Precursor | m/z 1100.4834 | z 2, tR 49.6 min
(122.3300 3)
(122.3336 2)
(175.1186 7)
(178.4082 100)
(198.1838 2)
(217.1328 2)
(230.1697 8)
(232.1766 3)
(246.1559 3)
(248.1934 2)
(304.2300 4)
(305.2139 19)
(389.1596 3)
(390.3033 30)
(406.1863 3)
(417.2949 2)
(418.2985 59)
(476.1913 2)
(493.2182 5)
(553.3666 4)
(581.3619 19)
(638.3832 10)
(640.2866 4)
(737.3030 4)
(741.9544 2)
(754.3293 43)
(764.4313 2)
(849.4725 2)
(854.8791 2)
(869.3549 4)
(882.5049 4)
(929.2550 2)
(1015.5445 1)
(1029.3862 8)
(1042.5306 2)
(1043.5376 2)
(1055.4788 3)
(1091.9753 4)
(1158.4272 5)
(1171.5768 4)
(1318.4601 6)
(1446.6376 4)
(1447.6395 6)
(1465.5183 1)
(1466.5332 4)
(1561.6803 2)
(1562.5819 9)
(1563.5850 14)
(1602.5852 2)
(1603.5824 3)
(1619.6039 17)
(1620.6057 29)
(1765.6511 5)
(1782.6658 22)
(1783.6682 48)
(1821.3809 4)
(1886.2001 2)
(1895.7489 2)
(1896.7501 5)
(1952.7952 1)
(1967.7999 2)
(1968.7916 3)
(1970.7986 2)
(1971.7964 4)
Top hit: (tmtpro)-IYGPFC(cam)EC(cam)DNFSC(cam)AR
P(correct): 99%
Elemental formula: C88[13C]7H139N23[15N]2O29S3 | Calculated monoisotopic mass: 2198.9508 Da | Share of listed intensity explained: 62% | Backbone bonds with an ion: 14 of 14 | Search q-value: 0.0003 | From protein: Integrin beta-5 (ITGB5, P18084) | Location: 543-557 | Organism: Homo sapiens
Annotation: [(418.2985, "b1"), (754.3293, "y6"), (390.3033, "a1"), (1620.6057, "y13 isotope"), (1782.6658, "y14"), (581.3619, "b2"), (305.2139, "tag ion"), (1619.6039, "y13"), (1563.5850, "y12 isotope"), (638.3832, "b3"), (1562.5819, "y12"), (1029.3862, "y8"), (175.1186, "y1"), (1447.6395, "b9 isotope"), (1318.4601, "y10"), (1158.4272, "y9"), (493.2182, "y4"), (1765.6511, "y14-NH3"), (640.2866, "y5"), (882.5049, "b5"), (1171.5768, "b7"), (737.3030, "y6-NH3"), (1091.9753, "precursor-NH3++"), (1446.6376, "b9"), (553.3666, "a2"), (869.3549, "y7"), (1603.5824, "y13-NH3 isotope"), (389.1596, "y3-NH3"), (246.1559, "y2"), (406.1863, "y3"), (1602.5852, "y13-NH3"), (476.1913, "y4-NH3"), (1042.5306, "b6"), (1465.5183, "y11")]

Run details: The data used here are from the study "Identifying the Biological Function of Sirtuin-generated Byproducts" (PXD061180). The sample was obtained from Homo sapiens. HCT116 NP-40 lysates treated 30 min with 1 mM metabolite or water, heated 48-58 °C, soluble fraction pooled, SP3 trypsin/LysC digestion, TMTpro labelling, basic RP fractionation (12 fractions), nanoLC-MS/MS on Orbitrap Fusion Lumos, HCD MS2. Sample details: strain: HCT116; material: cell lysate; extract: soluble fraction after 48-58 °C heat gradient; multiplexed treatments: water control, O-acetyl-ADP-ribose, ADP-ribose, nicotinamide, NAD, AMP (1 mM each). Protease: trypsin. Instrument used: Orbitrap Fusion Lumos. Fragmentation used: HCD.